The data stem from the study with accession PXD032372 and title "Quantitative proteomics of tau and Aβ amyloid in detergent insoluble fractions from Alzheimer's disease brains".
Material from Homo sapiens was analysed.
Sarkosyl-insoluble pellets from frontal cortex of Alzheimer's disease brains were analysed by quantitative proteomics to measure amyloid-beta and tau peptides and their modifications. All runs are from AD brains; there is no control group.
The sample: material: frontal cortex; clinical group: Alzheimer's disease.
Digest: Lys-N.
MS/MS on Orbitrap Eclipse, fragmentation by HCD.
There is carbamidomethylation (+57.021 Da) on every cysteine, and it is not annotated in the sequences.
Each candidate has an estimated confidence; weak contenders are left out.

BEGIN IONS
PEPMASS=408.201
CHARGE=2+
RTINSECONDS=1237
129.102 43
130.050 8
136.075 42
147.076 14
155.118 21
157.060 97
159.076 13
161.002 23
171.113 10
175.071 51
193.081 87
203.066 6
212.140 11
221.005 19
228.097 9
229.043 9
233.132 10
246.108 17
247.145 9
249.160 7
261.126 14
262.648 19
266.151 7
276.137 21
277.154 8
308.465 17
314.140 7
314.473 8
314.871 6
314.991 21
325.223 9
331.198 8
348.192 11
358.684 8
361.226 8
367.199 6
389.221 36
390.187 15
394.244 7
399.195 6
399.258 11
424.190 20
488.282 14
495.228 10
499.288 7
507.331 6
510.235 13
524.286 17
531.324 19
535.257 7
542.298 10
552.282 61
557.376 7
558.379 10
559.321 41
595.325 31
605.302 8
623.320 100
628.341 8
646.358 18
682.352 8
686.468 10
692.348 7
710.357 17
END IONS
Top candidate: KM[Oxidation]IYASS [99%]
Chemical formula: C35H58N8O12S; Calculated monoisotopic mass: 814.3895 Da; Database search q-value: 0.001; Precursor neutral mass: 814.387 Da
Ion assignments:
136.08: immonium Y
175.07: y2-H2O
193.08: y2
212.14: b2-CH4SO
246.11: y3-H2O
276.14: b2
325.22: b3-CH4SO
348.19: int. IYA
361.23: a3
389.22: b3
399.20: precursor-H2O^2
424.19: int. M[Oxidation]IY
488.28: b4-CH4SO
495.23: int. M[Oxidation]IYA
524.29: a4
535.26: b4-NH3
552.28: b4
559.32: b5-CH4SO
595.33: a5
623.32: b5
646.36: b6-CH4SO
682.35: a6
692.35: b6-H2O
710.36: b6